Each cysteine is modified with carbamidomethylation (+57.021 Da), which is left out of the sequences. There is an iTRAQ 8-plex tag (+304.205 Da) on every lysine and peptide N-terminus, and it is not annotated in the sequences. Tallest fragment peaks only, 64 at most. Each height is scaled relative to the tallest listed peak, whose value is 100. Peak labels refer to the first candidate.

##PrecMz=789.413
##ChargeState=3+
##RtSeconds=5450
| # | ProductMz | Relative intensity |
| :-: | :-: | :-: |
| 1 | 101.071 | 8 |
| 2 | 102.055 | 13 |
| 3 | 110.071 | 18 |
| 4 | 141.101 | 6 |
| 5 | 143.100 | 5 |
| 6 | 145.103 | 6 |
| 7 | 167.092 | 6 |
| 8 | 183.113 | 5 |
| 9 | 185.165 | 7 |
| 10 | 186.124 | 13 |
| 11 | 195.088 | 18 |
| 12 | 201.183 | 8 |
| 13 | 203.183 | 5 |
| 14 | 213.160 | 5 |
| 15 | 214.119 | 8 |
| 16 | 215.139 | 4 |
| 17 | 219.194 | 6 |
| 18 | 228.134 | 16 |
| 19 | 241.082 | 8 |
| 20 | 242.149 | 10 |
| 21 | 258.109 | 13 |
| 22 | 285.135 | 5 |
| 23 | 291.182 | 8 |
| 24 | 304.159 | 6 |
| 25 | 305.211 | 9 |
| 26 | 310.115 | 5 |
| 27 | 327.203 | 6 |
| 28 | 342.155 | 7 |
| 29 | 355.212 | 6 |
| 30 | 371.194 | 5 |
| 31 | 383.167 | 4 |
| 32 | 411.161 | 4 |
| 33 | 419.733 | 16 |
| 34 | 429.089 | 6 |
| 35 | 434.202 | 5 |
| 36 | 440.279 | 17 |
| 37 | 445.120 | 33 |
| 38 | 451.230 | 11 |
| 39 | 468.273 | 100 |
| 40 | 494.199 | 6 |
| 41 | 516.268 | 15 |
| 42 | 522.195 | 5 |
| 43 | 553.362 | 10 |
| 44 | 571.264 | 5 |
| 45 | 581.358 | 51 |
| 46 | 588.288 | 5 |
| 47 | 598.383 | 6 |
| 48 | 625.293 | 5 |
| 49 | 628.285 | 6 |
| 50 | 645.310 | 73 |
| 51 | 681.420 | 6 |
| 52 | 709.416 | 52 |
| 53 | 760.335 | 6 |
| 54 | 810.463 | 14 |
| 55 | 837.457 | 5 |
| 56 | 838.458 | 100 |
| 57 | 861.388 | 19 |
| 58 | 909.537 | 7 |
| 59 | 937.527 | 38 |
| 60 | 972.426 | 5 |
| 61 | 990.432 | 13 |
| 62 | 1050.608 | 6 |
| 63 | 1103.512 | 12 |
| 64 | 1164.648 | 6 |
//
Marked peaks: imm Q (101.071), imm E (102.055), imm H (110.071), internal-GH-28 (167.092), internal-VI-28 (185.165), internal-NV-28 (186.124), internal-GH (195.088), internal-VI (213.160), internal-NV (214.119), internal-IN (228.134), internal-LQ (242.149), internal-QE (258.109), internal-HF (285.135), y2 (304.159), cleaved tag (305.211), internal-DGH (310.115), internal-VIN (327.203), internal-GHF (342.155), internal-LQE (371.194), internal-TDGH (411.161), y3-17 (434.202), a1 (440.279), y3 (451.230), b1 (468.273), a2 (553.362), y4-17 (571.264), b2 (581.358), y4 (588.288), y5-17 (628.285), y5 (645.310), a3 (681.420), b3 (709.416), y6 (760.335), a4 (810.463), b4 (838.458), y7 (861.388), a5 (909.537), b5 (937.527), y8-18 (972.426), y8 (990.432), b6 (1050.608), y9 (1103.512), b7 (1164.648)
Leading candidate: YLQEVINVLETDGHFRE
Chance of being right: 99%
Mods: only the fixed ones
Molecular formula: C99[13C]7H164N27[15N]O33
Explained intensity: 82%
Measured neutral mass: 2365.217 Da
Order not fixed by the main ion series: R16-E17

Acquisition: The biological material was derived from Rattus rattus. Sample conditions: material: INS-1E insulinoma cells; strain: INS-1E. The digesting enzyme was trypsin. Fragmentation by HCD; spectra measured on LTQ Orbitrap Velos.